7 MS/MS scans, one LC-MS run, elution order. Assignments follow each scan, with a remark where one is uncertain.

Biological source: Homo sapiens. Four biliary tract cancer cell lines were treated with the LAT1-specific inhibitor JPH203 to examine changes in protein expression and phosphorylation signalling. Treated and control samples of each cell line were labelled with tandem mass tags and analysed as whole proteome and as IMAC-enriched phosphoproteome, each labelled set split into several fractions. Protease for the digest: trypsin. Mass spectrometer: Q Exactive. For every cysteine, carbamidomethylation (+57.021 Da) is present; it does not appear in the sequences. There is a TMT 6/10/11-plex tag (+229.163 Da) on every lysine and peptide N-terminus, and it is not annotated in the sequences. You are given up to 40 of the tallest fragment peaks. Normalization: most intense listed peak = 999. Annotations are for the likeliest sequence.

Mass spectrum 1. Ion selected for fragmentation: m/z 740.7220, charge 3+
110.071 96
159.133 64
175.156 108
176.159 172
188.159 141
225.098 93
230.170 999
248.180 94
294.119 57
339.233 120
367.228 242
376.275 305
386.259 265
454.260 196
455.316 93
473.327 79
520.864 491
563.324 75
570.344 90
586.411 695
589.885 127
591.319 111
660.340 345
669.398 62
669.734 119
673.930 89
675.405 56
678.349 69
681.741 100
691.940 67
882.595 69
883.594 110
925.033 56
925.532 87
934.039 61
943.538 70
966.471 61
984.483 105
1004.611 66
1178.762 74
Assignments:
m/z 376.275: y(1)
m/z 586.411: y(3)
m/z 520.864: y(5)(2+)
m/z 367.228: b(1)
m/z 454.260: b(2)
m/z 591.319: b(3)
m/z 678.349: b(4)
m/z 660.340: b(4)-H2O
m/z 339.233: a(1)
m/z 563.324: a(3)
m/z 225.098: int SH
m/z 455.316: int PK
m/z 110.071: imm(H)
m/z 230.170: intact tag
Proposed peptide: HSHSPAS[Phospho]S[Phospho]PKPLK [0.65] / HSHS[Phospho]PASS[Phospho]PKPLK [0.25]
Same sequence; the site is what is uncertain.
Organism: Homo sapiens

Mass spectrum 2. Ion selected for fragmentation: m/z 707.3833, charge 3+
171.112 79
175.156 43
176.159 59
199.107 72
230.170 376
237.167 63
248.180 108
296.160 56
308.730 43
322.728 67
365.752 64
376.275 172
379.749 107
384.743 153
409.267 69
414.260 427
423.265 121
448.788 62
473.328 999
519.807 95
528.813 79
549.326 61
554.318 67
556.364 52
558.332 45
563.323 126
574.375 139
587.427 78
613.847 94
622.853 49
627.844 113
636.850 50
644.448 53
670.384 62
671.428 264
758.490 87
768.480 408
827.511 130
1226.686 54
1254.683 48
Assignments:
m/z 376.275: y(1)
m/z 473.328: y(2)
m/z 237.167: y(2)(2+)
m/z 574.375: y(3)
m/z 671.428: y(4)
m/z 768.480: y(5)
m/z 384.743: y(5)(2+)
m/z 587.427: b(1)
m/z 644.448: b(2)
m/z 322.728: b(2)(2+)
m/z 758.490: b(3)
m/z 379.749: b(3)(2+)
m/z 556.364: y(3)-H2O
m/z 827.511: b(4)-H3PO4
m/z 414.260: b(4)-H3PO4(2+)
m/z 519.807: b(6)-H3PO4(2+)
m/z 563.323: b(7)-H3PO4(2+)
m/z 1254.683: b(8)-H3PO4
m/z 627.844: b(8)-H3PO4(2+)
m/z 171.112: int PT-CO
m/z 199.107: int PT
m/z 296.160: int PPT
m/z 230.170: intact tag
Proposed peptide: KGNS[Phospho]PNSEPPTPK [0.90] / KGNSPNS[Phospho]EPPTPK [0.10]
Same sequence; the site is what is uncertain.
Modified residues: phosphorylation on S4
Organism: Homo sapiens

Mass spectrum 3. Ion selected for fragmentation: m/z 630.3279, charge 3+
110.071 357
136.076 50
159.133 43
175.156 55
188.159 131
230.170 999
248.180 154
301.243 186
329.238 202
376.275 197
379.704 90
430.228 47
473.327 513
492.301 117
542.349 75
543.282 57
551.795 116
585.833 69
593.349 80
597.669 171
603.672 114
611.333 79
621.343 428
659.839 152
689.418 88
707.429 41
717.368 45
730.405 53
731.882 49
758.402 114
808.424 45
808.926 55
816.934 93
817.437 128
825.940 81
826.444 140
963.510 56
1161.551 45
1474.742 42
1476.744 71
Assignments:
m/z 376.275: y(1)
m/z 473.327: y(2)
m/z 329.238: b(1)
m/z 492.301: b(2)
m/z 621.343: b(3)
m/z 758.402: b(4)
m/z 379.704: b(4)(2+)
m/z 430.228: b(5)(2+)
m/z 551.795: b(7)(2+)
m/z 542.349: y(3)-H3PO4
m/z 689.418: y(4)-H3PO4
m/z 585.833: y(8)-H3PO4(2+)
m/z 731.882: y(10)-H3PO4(2+)
m/z 543.282: b(7)-NH3(2+)
m/z 659.839: b(9)-H3PO4(2+)
m/z 301.243: a(1)
m/z 593.349: a(3)
m/z 730.405: a(4)
m/z 597.669: parent-H3PO4(3+)
m/z 110.071: imm(H)
m/z 136.076: imm(Y)
m/z 230.170: intact tag
Proposed peptide: VYEHTSRFS[Phospho]PK [0.95]
Modified residues: phosphorylation on S9
Organism: Homo sapiens

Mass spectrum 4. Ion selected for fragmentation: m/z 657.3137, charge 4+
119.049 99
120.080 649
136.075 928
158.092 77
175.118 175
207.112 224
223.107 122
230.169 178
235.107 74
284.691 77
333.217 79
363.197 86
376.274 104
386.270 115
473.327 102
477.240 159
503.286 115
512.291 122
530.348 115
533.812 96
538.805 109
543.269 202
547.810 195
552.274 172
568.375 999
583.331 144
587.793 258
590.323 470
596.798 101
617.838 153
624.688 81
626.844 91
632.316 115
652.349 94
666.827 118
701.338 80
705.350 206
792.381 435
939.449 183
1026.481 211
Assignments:
m/z 175.118: y(1)
m/z 363.197: y(3)
m/z 477.240: y(4)
m/z 590.323: y(5)
m/z 705.350: y(6)
m/z 792.381: y(7)
m/z 939.449: y(8)
m/z 1026.481: y(9)
m/z 386.270: b(1)
m/z 596.798: b(9)(2+)
m/z 632.316: b(10)(2+)
m/z 158.092: y(1)-NH3
m/z 568.375: b(3)-H3PO4
m/z 284.691: b(3)-H3PO4(2+)
m/z 333.217: b(4)-H3PO4(2+)
m/z 512.291: b(8)-H3PO4(2+)
m/z 552.274: b(8)-H2O(2+)
m/z 547.810: b(9)-H3PO4(2+)
m/z 587.793: b(9)-H2O(2+)
m/z 583.331: b(10)-H3PO4(2+)
m/z 626.844: b(11)-H3PO4(2+)
m/z 666.827: b(11)-H2O(2+)
m/z 207.112: int SF-CO
m/z 235.107: int SF
m/z 120.080: imm(F)
m/z 136.075: imm(Y)
m/z 230.169: intact tag
Proposed peptide: RLS[Phospho]PPSSSAASSYSFSDLNSTR [0.99]
Modified residues: phosphorylation on S3
Organism: Homo sapiens

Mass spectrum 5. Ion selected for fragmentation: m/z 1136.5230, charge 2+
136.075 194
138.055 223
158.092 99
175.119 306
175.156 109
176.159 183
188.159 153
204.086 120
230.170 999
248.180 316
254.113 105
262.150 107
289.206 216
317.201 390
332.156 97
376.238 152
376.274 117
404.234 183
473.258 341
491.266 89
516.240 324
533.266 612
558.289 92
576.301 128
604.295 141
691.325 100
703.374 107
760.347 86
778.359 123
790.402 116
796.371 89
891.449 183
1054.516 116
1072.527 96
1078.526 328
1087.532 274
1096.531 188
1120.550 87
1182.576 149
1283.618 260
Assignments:
m/z 175.119: y(1)
m/z 262.150: y(2)
m/z 533.266: y(5)
m/z 703.374: y(7)
m/z 790.402: y(8)
m/z 891.449: y(9)
m/z 1054.516: y(10)
m/z 1182.576: y(12)
m/z 1283.618: y(13)
m/z 317.201: b(1)
m/z 404.234: b(2)
m/z 491.266: b(3)
m/z 158.092: y(1)-NH3
m/z 332.156: y(3)-NH3
m/z 516.240: y(5)-NH3
m/z 473.258: b(3)-H2O
m/z 604.295: b(4)-H2O
m/z 691.325: b(5)-H3PO4
m/z 778.359: b(6)-H3PO4
m/z 1120.550: b(10)-H3PO4
m/z 289.206: a(1)
m/z 376.238: a(2)
m/z 1087.532: parent-H3PO4(2+)
m/z 136.075: imm(Y)
m/z 230.170: intact tag
Proposed peptide: SSSMS[Phospho]SLTGAYTSGIPSSSR [0.35] / SSSMSSLT[Phospho]GAYTSGIPSSSR [0.30] / SSSMSS[Phospho]LTGAYTSGIPSSSR [0.25] / SSS[Phospho]MSSLTGAYTSGIPSSSR [0.05]
Same sequence; the site is what is uncertain.
Organism: Homo sapiens

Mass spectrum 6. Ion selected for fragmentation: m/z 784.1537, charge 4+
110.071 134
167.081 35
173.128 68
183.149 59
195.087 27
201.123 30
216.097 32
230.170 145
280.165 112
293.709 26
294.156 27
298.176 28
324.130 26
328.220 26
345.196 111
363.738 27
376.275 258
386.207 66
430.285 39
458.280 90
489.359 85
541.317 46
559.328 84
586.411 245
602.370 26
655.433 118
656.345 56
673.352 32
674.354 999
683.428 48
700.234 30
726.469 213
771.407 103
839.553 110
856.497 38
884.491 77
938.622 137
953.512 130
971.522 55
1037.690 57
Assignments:
m/z 376.275: y(1)
m/z 489.359: y(2)
m/z 586.411: y(3)
m/z 293.709: y(3)(2+)
m/z 345.196: b(1)
m/z 458.280: b(2)
m/z 559.328: b(3)
m/z 674.354: b(4)
m/z 771.407: b(5)
m/z 884.491: b(6)
m/z 971.522: b(7)
m/z 655.433: y(4)-H3PO4
m/z 328.220: y(4)-H3PO4(2+)
m/z 726.469: y(5)-H3PO4
m/z 363.738: y(5)-H3PO4(2+)
m/z 839.553: y(6)-H3PO4
m/z 938.622: y(7)-H3PO4
m/z 1037.690: y(8)-H3PO4
m/z 541.317: b(3)-H2O
m/z 656.345: b(4)-H2O
m/z 953.512: b(7)-H2O
m/z 430.285: a(2)
m/z 856.497: a(6)
m/z 173.128: int LS-CO
m/z 195.087: int GH
m/z 201.123: int LS
m/z 216.097: int NT
m/z 280.165: int PLS-H2O
m/z 294.156: int GHV
m/z 298.176: int PLS
m/z 324.130: int EGH
m/z 110.071: imm(H)
m/z 230.170: intact tag
Proposed peptide: DITDPLSLNTCTDEGHVVLAS[Phospho]PLK [0.99]
Modified residues: phosphorylation on S21
Organism: Homo sapiens

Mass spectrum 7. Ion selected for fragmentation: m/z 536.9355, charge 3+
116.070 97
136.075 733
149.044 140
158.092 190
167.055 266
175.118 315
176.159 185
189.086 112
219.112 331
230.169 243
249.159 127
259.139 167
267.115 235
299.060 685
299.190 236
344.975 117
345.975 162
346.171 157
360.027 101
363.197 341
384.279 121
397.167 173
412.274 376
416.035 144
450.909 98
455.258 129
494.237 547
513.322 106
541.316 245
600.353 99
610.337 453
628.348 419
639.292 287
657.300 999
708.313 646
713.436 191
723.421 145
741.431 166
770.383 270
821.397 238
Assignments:
m/z 175.118: y(1)
m/z 363.197: y(3)
m/z 494.237: y(4)
m/z 657.300: y(5)
m/z 770.383: y(6)
m/z 397.167: b(1)
m/z 639.292: b(3)
m/z 158.092: y(1)-NH3
m/z 259.139: y(2)-NH3
m/z 346.171: y(3)-NH3
m/z 412.274: b(2)-H3PO4
m/z 541.316: b(3)-H3PO4
m/z 628.348: b(4)-H3PO4
m/z 708.313: b(4)-H2O
m/z 741.431: b(5)-H3PO4
m/z 821.397: b(5)-H2O
m/z 189.086: int ST
m/z 136.075: imm(Y)
m/z 230.169: intact tag
Proposed peptide: S[Phospho]LESLIYMSTR [0.99]
Modified residues: phosphorylation on S1
Organism: Homo sapiens